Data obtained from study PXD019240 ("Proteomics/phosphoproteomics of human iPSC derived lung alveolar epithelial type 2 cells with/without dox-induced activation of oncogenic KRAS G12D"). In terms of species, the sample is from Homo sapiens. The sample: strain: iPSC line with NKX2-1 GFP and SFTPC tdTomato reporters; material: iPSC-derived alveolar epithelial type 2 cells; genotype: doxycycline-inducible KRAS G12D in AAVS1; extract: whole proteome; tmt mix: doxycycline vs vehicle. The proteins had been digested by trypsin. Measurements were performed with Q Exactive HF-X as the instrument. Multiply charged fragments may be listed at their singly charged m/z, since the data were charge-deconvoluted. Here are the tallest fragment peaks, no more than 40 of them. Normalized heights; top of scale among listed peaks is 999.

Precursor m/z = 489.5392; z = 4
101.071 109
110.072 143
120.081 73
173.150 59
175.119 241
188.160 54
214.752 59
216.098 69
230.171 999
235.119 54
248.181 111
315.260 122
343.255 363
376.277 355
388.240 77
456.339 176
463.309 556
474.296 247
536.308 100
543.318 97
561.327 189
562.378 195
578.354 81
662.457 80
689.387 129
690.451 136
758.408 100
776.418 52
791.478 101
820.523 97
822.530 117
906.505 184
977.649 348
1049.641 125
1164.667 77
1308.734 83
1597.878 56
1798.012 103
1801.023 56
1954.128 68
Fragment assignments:
230.171 → whole tag
343.255 → b1
376.277 → y1
906.505 → y5
1049.641 → b5
315.260 → a1
791.478 → y4
536.308 → y2
1164.667 → b6
120.081 → immonium F
Peptide candidates:
#1 (tmt)-IK(tmt)FSDDRVC(cam)K(tmt) - 0.99
Modified residues: a TMT 6/10/11-plex tag on the N-terminus, a TMT 6/10/11-plex tag on K2, carbamidomethylation on C9 and a TMT 6/10/11-plex tag on K10; Calculated mass: 1954.1279 Da; Precursor mass error: -0.1 ppm; Matched intensity: 39%; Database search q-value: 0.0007; Protein match: Putative RNA-binding protein Luc7-like 2 (LUC7L2, Q9Y383); Neutral mass: 1954.128 Da